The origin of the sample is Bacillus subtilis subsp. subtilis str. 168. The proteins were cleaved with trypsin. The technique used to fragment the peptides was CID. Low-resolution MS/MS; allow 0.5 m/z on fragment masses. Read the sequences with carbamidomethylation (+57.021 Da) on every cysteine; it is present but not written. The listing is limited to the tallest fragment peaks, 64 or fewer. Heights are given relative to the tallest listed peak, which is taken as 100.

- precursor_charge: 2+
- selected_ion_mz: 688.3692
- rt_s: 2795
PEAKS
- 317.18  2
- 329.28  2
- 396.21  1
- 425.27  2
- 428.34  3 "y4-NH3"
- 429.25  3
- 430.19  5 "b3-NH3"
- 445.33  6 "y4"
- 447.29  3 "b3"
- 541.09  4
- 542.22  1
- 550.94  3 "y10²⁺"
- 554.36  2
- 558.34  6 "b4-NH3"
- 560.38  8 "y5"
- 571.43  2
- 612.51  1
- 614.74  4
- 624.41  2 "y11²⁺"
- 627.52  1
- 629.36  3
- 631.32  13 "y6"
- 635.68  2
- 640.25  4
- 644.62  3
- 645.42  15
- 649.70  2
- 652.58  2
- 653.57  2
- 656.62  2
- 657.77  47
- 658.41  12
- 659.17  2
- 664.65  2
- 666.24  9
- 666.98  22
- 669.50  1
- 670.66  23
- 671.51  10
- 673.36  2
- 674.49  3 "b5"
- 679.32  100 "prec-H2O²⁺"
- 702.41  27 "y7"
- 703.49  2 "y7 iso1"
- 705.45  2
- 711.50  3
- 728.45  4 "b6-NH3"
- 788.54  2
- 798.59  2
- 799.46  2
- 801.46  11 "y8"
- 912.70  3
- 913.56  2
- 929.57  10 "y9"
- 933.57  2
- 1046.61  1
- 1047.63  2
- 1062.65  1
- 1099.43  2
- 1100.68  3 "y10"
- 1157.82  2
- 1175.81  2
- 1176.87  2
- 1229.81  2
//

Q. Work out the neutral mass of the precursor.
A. Mass (neutral) 1374.724 Da, computed as (m/z − 1.00728) × 2.

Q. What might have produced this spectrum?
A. QFK[Carbamyl]QVAADQGIK, very likely, 90%

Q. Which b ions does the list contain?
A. b3 and b5.

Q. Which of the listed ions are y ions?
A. y4, y5, y6, y7, y8, y9, y10 and y11.